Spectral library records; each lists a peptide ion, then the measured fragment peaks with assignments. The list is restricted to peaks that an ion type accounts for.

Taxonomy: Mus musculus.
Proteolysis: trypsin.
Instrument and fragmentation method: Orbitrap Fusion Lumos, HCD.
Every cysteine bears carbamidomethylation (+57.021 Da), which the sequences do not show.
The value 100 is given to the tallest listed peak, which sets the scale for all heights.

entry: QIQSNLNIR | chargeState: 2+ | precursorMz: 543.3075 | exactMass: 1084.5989
#,m/z,INTENSITY,Annotation
1,175.118,25,y1
2,214.154,38,a2
3,224.138,19,b2-18
4,225.122,11,b2-17
5,242.148,11,b2
6,353.180,19,b3-17
7,402.245,16,y3
8,515.332,21,y4
9,534.299,66,p-18^2
10,629.371,19,y5
11,716.404,72,y6
12,827.438,20,y7-17
13,844.461,100,y7
$$$$
ID confidence: very strong